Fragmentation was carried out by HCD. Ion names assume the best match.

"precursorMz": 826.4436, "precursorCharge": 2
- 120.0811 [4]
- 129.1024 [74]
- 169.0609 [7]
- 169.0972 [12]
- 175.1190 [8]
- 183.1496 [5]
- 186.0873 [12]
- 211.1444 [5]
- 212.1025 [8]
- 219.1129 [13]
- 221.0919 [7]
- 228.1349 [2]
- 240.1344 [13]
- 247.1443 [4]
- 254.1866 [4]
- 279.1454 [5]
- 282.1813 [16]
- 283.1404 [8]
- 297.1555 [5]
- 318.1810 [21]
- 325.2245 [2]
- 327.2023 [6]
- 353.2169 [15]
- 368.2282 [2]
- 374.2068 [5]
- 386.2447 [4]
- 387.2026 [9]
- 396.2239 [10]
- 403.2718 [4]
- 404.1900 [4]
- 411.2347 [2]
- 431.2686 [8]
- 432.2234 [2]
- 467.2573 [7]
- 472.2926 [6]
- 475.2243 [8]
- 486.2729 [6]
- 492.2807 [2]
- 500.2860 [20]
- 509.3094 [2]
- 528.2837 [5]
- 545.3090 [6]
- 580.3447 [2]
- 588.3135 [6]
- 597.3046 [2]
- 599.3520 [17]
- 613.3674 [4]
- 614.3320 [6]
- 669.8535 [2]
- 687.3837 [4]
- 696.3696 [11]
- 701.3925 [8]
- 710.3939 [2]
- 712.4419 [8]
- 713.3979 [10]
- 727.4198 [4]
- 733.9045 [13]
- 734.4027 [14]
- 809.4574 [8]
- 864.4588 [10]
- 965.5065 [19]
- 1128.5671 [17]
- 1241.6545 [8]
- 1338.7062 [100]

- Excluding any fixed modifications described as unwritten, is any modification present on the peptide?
  No, nothing to report.

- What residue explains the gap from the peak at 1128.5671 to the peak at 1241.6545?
  Observed difference: 113.0874. Matching residue: leucine or isoleucine (L/I). Residue mass: 113.0841.

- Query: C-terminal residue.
  Arginine, i.e. R.

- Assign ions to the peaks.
  169.0609 -> b2-17; 175.1190 -> y1; 186.0873 -> b2; 297.1555 -> b3-17; 374.2068 -> int(PLY); 404.1900 -> y4; 411.2347 -> b4; 475.2243 -> y5; 588.3135 -> y6; 669.8535 -> y12^2; 687.3837 -> b6; 701.3925 -> y7; 733.9045 -> y13^2; 734.4027 -> y13^2 isotope; 864.4588 -> y8; 965.5065 -> y9; 1128.5671 -> y10; 1241.6545 -> y11; 1338.7062 -> y12

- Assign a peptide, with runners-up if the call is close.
  GQKPLYTYLIAGGDR
Chance of being right: 99%